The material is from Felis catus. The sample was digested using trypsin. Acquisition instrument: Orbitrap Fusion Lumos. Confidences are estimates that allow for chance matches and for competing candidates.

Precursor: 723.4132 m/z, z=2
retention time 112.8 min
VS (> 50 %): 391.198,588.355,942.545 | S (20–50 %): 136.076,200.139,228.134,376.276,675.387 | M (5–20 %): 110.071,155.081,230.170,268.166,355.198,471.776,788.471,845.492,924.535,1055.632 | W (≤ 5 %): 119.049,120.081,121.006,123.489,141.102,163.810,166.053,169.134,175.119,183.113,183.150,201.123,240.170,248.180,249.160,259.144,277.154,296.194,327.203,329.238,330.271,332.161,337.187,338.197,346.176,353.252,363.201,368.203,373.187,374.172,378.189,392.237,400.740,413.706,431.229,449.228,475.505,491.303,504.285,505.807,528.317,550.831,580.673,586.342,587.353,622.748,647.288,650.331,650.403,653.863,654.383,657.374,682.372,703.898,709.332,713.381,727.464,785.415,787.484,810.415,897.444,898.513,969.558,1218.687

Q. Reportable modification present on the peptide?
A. Yes: a TMT 6/10/11-plex tag on K11.

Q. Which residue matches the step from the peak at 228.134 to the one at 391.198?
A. A gap of 163.064 fits tyrosine (Y), residue mass 163.063.

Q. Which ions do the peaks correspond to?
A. y1 +K[TMT6plex] 376.276, y2 +D 491.303, y3 +P 588.355, y4 +S 675.387, y5 +L 788.471, y6 +G 845.492, y7 +P 942.545, y7++ 471.776, y8 +L 1055.632, y8++ 528.317, y9 +Y 1218.687, b2 +NL 228.134, b3 +Y 391.198, b4 +L 504.285, y4-H2O 657.374, y7-H2O 924.535, b3-H2O 373.187, b3-NH3 374.172, a2 200.139, a3 363.201, internal PG 155.081, internal LS-H2O 183.113, internal LS 201.123, internal LY-CO 249.160, internal LPG 268.166, internal LY 277.154, internal PGLS 355.198, internal YLPG 431.229, imm. Y 136.076, tag ion 230.170

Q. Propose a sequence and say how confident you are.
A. NLYLPGLSPDK[TMT6plex]
Conf.: almost certain

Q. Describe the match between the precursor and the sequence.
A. m/z calculated: 723.4137. Resulting error: -0.7 ppm.